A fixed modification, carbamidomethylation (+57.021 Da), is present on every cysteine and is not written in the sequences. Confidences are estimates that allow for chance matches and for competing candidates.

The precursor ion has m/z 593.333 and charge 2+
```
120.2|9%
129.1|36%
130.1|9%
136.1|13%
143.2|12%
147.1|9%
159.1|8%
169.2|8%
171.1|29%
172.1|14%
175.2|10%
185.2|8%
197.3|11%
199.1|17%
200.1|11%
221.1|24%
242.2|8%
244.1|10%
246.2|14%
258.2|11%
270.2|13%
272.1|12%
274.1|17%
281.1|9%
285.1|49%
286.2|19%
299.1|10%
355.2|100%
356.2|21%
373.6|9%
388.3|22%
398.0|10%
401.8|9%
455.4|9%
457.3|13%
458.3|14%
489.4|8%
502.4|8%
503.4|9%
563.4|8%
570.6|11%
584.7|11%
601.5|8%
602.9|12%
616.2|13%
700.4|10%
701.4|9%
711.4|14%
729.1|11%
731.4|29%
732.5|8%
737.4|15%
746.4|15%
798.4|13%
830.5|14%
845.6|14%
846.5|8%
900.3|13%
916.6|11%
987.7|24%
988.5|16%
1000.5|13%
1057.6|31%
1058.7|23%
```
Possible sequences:
  KGGLVDIDAAAR (99%)
Mods: none | Theoretical neutral mass: 1184.6513 Da | Intensity explained: 22% | Cleavages seen: 9 of 11 | Residues the ladder does not order: G3-L4
Labelled peaks: 169.2 is b2-NH3, 175.2 is y1, 246.2 is y2, 388.3 is y4, 455.4 is b5, 503.4 is y5, 616.2 is y6, 731.4 is y7, 732.5 is y7 M+1, 798.4 is b8, 830.5 is y8, 1000.5 is y10, 1057.6 is y11, 1058.7 is y11 M+1

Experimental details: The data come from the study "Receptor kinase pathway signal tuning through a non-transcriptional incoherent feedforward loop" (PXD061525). Sample source (organism): Arabidopsis thaliana. Sample conditions: treatment: mock; material: seedlings; time: 2 h treatment; extract: anti-GFP immunoprecipitate, MAKR5 gel band 60-100 kDa. Protein digestion was performed with trypsin. Acquisition was done on Orbitrap Fusion. Fragment masses are of low resolution, good to about 0.5 m/z.